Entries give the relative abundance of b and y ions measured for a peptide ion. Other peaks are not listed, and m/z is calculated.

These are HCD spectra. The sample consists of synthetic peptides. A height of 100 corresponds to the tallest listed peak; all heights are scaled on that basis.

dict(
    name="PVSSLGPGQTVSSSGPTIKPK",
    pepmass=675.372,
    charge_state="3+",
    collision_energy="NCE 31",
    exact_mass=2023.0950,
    masses=[147.113, 197.128, 244.166, 284.160, 342.226, 370.737, 371.193, 372.261, 414.253, 457.769, 484.277, 485.345, 501.285, 541.298, 550.819, 586.392, 601.343, 638.351, 683.445, 693.883, 695.372, 740.466, 742.409, 770.920, 823.431, 827.499, 870.978, 914.494, 924.479, 964.028, 1001.563, 1023.547, 1100.631, 1110.579, 1201.679, 1329.737, 1386.759, 1483.812, 1540.833],
    heights=[7, 54, 54, 22, 11, 7, 16, 42, 7, 7, 19, 6, 12, 19, 3, 5, 3, 2, 23, 2, 6, 28, 30, 37, 16, 35, 7, 65, 19, 4, 100, 3, 23, 1, 22, 2, 3, 3, 2],
    ann=["y1", "b2", "y2", "b3", "y6++", "y7++", "b4", "y3", "y8++", "y9++", "b5", "y4", "y10++", "b6", "y11++", "y5", "y12++", "b7", "y6", "y14++", "b8", "y7", "y15++", "y16++", "b9", "y8", "y18++", "y19++", "b10", "y20++", "y10", "b11", "y11", "b12", "y12", "y13", "y14", "y15", "y16"]
)

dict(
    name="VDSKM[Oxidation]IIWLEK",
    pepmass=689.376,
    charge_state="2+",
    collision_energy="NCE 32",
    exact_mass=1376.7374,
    masses=[147.113, 215.103, 276.155, 302.135, 389.239, 430.230, 495.260, 538.812, 551.802, 575.319, 577.265, 582.328, 639.842, 688.403, 690.349, 801.487, 803.433, 948.522, 989.512, 1076.617, 1102.597, 1163.649, 1231.639, 1278.676],
    heights=[60, 29, 62, 8, 52, 15, 15, 22, 3, 100, 15, 87, 30, 47, 23, 53, 32, 56, 17, 3, 6, 8, 3, 4],
    ann=["y1", "b2", "y2", "b3", "y3", "b4", "b8++", "y8++", "b9++", "y4", "b5", "y9++", "y10++", "y5", "b6", "y6", "b7", "y7", "b8", "y8", "b9", "y9", "b10", "y10"]
)

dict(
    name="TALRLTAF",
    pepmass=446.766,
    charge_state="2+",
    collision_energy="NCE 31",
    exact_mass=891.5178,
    masses=[166.086, 173.092, 237.123, 442.277, 555.361, 607.356, 656.409, 720.440, 727.446, 791.477],
    heights=[92, 36, 18, 23, 24, 12, 42, 100, 48, 34],
    ann=["y1", "b2", "y2", "b4", "b5", "y5", "b6", "y6", "b7", "y7"]
)

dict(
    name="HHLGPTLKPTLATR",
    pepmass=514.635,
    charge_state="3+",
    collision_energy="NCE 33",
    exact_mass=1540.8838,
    masses=[175.119, 275.125, 322.169, 329.698, 347.204, 388.209, 442.759, 445.231, 460.288, 549.338, 561.336, 577.848, 634.390, 643.331, 658.388, 702.920, 756.415, 884.510, 1154.689],
    heights=[7, 23, 2, 24, 4, 5, 1, 5, 9, 4, 14, 11, 17, 7, 100, 10, 16, 5, 2],
    ann=["y1", "b2", "b6++", "y6++", "y3", "b3", "b8++", "b4", "y4", "y10++", "y5", "y11++", "y12++", "b6", "y6", "y13++", "b7", "b8", "y11"]
)

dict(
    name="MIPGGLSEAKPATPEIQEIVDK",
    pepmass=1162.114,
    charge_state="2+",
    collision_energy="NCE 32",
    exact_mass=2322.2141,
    masses=[147.113, 245.132, 262.140, 361.208, 456.228, 474.292, 569.312, 603.335, 731.393, 740.379, 785.386, 844.477, 856.423, 877.962, 925.472, 963.015, 984.518, 991.526, 1031.548, 1040.052, 1070.573, 1096.594, 1152.608, 1171.620, 1242.658, 1253.656, 1339.710, 1467.805, 1538.842, 1667.885, 1754.917, 1963.021],
    heights=[3, 3, 7, 9, 3, 7, 2, 4, 5, 34, 2, 3, 5, 3, 2, 3, 3, 4, 2, 100, 15, 2, 2, 4, 2, 3, 61, 7, 8, 2, 4, 1],
    ann=["y1", "b2", "y2", "y3", "b5", "y4", "b6", "y5", "y6", "b15++", "b8", "y7", "b9", "y16++", "b18++", "y18++", "b10", "y19++", "b20++", "y20++", "y9", "y21++", "b12", "y10", "y11", "b13", "y12", "y13", "y14", "y15", "y16", "b19"]
)

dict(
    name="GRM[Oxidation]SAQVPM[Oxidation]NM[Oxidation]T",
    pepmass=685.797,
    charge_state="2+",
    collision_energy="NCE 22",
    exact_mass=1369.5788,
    masses=[267.101, 381.144, 519.234, 552.750, 625.232, 626.268, 647.293, 724.300, 746.361, 852.359, 990.450, 1104.492],
    heights=[2, 3, 3, 2, 96, 27, 9, 7, 100, 2, 4, 3],
    ann=["y2", "y3", "b5", "b10++", "y5", "b11++", "b6", "y6", "b7", "y7", "b9", "b10"]
)